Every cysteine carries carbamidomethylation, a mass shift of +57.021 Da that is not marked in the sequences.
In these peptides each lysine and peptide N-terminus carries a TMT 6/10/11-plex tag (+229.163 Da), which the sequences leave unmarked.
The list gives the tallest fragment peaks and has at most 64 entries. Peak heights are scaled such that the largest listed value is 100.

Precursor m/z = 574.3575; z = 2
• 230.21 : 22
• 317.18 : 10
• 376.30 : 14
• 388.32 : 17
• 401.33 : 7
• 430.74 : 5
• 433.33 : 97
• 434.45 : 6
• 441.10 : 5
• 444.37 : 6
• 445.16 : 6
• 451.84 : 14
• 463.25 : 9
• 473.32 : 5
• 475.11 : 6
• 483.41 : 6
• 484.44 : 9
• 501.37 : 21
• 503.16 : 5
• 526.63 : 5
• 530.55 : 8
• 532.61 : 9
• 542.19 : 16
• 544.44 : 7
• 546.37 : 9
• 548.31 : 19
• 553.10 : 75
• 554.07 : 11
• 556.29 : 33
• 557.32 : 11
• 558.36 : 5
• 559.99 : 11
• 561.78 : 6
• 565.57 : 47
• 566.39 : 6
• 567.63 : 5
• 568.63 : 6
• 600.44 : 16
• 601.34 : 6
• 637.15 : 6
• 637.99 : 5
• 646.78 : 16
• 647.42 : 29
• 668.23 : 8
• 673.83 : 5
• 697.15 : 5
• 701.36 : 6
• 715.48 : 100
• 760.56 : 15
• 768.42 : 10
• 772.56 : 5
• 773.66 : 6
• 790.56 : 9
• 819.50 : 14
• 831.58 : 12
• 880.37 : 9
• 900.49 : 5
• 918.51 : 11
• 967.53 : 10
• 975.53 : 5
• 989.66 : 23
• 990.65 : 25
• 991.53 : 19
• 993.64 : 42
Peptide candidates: {"SALVDGK": "high"}
Precursor error: -0.8 ppm
Share of listed intensity explained: 43%
Backbone bonds with an ion: 6 of 6
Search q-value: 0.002
Peptide ends: one end was not made by the enzyme
Ions assigned:
• 230.21 : 22 [?]
• 317.18 : 10 [b1]
• 376.30 : 14 [y1]
• 388.32 : 17 [b2]
• 401.33 : 7 [?]
• 430.74 : 5 [?]
• 433.33 : 97 [y2]
• 434.45 : 6 [y2 iso1]
• 441.10 : 5 [?]
• 444.37 : 6 [?]
• 445.16 : 6 [?]
• 451.84 : 14 [?]
• 463.25 : 9 [?]
• 473.32 : 5 [a3]
• 475.11 : 6 [?]
• 483.41 : 6 [b3-H2O]
• 484.44 : 9 [?]
• 501.37 : 21 [b3]
• 503.16 : 5 [?]
• 526.63 : 5 [?]
• 530.55 : 8 [?]
• 532.61 : 9 [?]
• 542.19 : 16 [?]
• 544.44 : 7 [?]
• 546.37 : 9 [?]
• 548.31 : 19 [y3]
• 553.10 : 75 [?]
• 554.07 : 11 [?]
• 556.29 : 33 [?]
• 557.32 : 11 [?]
• 558.36 : 5 [?]
• 559.99 : 11 [?]
• 561.78 : 6 [?]
• 565.57 : 47 [precursor-H2O(2+)]
• 566.39 : 6 [?]
• 567.63 : 5 [?]
• 568.63 : 6 [?]
• 600.44 : 16 [b4]
• 601.34 : 6 [b4 iso1]
• 637.15 : 6 [?]
• 637.99 : 5 [?]
• 646.78 : 16 [?]
• 647.42 : 29 [y4]
• 668.23 : 8 [?]
• 673.83 : 5 [?]
• 697.15 : 5 [?]
• 701.36 : 6 [?]
• 715.48 : 100 [b5]
• 760.56 : 15 [y5]
• 768.42 : 10 [?]
• 772.56 : 5 [b6]
• 773.66 : 6 [?]
• 790.56 : 9 [?]
• 819.50 : 14 [?]
• 831.58 : 12 [y6]
• 880.37 : 9 [?]
• 900.49 : 5 [?]
• 918.51 : 11 [?]
• 967.53 : 10 [?]
• 975.53 : 5 [?]
• 989.66 : 23 [?]
• 990.65 : 25 [?]
• 991.53 : 19 [?]
• 993.64 : 42 [?]

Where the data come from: The specimen is from Homo sapiens. Conditions of this sample: fraction: 5. The protease used was trypsin. Instrument and fragmentation method: Orbitrap Fusion Lumos, CID. The fragment scans are low resolution (about ±0.5 m/z).